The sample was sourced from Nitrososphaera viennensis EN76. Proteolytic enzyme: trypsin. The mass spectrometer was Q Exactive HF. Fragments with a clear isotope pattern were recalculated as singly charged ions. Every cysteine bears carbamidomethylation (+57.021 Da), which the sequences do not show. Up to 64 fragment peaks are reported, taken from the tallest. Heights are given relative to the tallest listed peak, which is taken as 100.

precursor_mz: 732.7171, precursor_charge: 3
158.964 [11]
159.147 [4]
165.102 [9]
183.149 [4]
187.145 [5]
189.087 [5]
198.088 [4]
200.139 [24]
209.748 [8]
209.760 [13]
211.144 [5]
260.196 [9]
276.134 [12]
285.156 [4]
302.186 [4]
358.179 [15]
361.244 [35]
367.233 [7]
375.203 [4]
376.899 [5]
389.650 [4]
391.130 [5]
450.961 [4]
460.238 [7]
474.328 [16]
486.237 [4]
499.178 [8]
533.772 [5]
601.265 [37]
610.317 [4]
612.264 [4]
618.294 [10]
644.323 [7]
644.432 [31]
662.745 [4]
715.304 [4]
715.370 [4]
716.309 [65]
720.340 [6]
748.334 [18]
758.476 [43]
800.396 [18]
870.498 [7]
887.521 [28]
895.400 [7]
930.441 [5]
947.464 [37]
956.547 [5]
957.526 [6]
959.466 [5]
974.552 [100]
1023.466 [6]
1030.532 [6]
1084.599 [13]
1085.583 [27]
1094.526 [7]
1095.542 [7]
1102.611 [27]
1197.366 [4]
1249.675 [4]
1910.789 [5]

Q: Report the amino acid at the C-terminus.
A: Residue: lysine (K).

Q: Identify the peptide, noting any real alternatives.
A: AKPLM(+15.99)QDFFQSENGLLTLK
Reliability: 0.99

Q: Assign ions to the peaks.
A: {"y(2)": 260.20, "y(3)": 361.24, "y(4)": 474.33, "y(6)": 644.43, "y(7)": 758.48, "y(8)": 887.52, "y(9)": 974.55, "y(10)": 1102.61, "y(11)": 1249.68, "b(2)": 200.14, "b(7)": 800.40, "b(8)": 947.46, "b(9)": 1094.53, "y(8)-NH3": 870.50, "y(9)-H2O": 956.55, "y(9)-NH3": 957.53, "y(10)-H2O": 1084.60, "y(10)-NH3": 1085.58, "b(8)-NH3": 930.44, "b(9)-CH4SO": 1030.53, "internal PL-CO": 183.15, "internal PL": 211.14, "internal FQ": 276.13, "internal NGL": 285.16, "internal PLM(+15.99)": 358.18, "internal M(+15.99)QD": 391.13, "internal PLM(+15.99)Q": 486.24, "internal PLM(+15.99)QD": 601.27, "internal PLM(+15.99)QDF": 748.33}

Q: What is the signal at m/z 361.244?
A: The ion y(3) gives the peak at m/z 361.244; it corresponds to the last 3 residues (TLK), charge 1+.

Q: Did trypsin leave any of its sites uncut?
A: No missed sites.

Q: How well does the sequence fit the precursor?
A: m/z calculated: 732.7172. Resulting error: -0.1 ppm.